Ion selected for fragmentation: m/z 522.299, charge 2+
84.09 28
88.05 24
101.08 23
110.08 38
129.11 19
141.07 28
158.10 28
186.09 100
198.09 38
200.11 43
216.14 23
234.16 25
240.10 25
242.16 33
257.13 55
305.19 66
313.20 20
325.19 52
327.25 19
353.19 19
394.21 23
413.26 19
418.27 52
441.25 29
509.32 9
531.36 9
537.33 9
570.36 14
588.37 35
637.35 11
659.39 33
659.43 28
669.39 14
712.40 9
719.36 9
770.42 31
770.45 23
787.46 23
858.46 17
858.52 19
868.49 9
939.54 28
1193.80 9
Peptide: NAAQAGIIASK (99%)
Modifications: none
Calculated mass: 1042.5771 Da
Backbone bonds with an ion: 7 of 10
Neutral mass: 1042.583 Da
Order not fixed by the main ion series: N1-A2, A9-K11
Peak labels:
158.10 → a2
186.09 → b2
200.11 → internal AQ
216.14 → y2-H2O
240.10 → b3-NH3
242.16 → internal AGI
257.13 → b3
305.19 → y3
418.27 → y4
531.36 → y5
570.36 → y6-H2O
588.37 → y6
659.43 → y7
770.45 → y8-NH3
787.46 → y8
858.52 → y9

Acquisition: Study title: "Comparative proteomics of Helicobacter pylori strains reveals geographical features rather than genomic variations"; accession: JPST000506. Conditions of this sample: organism: Helicobacter pylori. Proteins were subjected to digestion with trypsin.